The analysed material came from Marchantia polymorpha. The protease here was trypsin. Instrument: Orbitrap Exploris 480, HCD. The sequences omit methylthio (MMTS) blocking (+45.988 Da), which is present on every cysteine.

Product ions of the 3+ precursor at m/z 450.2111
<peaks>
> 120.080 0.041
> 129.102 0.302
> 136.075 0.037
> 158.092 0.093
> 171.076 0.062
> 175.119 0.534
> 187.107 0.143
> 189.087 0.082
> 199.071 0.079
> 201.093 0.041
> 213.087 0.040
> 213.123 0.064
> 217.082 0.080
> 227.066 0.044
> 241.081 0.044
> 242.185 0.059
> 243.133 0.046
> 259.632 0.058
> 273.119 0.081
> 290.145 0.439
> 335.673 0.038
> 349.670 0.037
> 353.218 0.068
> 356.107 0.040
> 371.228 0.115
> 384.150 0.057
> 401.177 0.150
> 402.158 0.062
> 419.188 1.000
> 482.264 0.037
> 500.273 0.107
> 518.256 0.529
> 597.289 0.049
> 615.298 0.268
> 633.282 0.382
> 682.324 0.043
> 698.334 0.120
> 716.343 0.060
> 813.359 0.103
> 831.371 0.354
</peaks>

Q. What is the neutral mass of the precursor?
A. 1347.611 Da, which is the difference m/z − 1.00728 multiplied by 3.

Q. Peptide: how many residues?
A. Residues: 11.

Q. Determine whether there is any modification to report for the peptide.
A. None to report.

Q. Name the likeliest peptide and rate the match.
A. KLEEDTDVEDR - 0.99

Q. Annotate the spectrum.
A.
- y1, 175.12
- y2, 290.15
- y3, 419.19
- y4, 518.26
- y4(2+), 259.63
- y5, 633.28
- b2, 242.19
- b3, 371.23
- b4, 500.27
- b5, 615.30
- b6, 716.34
- b7, 831.37
- y1-17, 158.09
- y2-17, 273.12
- y3-18, 401.18
- y3-17, 402.16
- y3-18(2+), 201.09
- b3-18, 353.22
- b4-18, 482.26
- b5-18, 597.29
- b6-18, 698.33
- b6-18(2+), 349.67
- b7-18, 813.36
- DT-28 internal, 189.09
- DT-18 internal, 199.07
- DT internal, 217.08
- LE internal, 243.13

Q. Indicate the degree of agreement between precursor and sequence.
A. A theoretical m/z of 450.2124 puts the error at -2.9 ppm.

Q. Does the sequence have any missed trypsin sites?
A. Total missed: 1 (after K1).

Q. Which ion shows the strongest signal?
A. The ion y3 gives the peak at m/z 419.188; it corresponds to the last 3 residues (EDR), charge 1+.

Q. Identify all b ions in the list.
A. b2, b3, b4, b5, b6 and b7.